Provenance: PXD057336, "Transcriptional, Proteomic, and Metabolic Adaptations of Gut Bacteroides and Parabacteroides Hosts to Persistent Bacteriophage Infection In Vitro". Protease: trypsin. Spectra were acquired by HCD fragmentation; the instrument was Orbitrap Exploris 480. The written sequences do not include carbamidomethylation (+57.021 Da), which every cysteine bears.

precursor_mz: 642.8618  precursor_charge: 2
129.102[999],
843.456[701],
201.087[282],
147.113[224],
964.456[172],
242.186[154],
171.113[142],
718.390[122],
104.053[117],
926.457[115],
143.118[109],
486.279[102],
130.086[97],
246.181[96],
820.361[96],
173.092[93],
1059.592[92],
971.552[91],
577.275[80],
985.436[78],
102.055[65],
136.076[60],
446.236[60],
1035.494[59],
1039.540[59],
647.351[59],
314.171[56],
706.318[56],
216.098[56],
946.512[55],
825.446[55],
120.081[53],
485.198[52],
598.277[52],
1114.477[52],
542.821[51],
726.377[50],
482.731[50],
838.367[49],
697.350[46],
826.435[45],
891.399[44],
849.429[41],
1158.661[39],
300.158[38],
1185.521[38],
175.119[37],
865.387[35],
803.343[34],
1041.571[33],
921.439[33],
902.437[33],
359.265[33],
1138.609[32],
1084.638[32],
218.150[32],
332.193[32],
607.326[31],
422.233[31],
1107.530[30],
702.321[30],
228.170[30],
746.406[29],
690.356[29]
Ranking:
#1 AEIKPNGTDIVK (confidence 0.99)
Modified residues: none
Molecular formula: C56H97N15O19
Monoisotopic mass: 1283.7085 Da
Matched intensity: 57%
Cleavage: one end was not made by the enzyme
Order taken from the database: A1-E2, N6-D9
Ion assignments: immonium E = 102.055, y1-H2O+ = 129.102, y1-NH3+ = 130.086, y1+ = 147.113, a2+ = 173.092, b2+ = 201.087, y2-H2O+ = 228.170, y2+ = 246.181, b3+ = 314.171, y3+ = 359.265, y8++ = 422.233, int PNGTD = 485.198, y9++ = 486.279, y10++ = 542.821, y7+ = 746.406, y8-H2O+ = 825.446, y8-NH3+ = 826.435, y8+ = 843.456, b9+ = 926.457, y9+ = 971.552, b10+ = 1039.540, y10+ = 1084.638, b11+ = 1138.609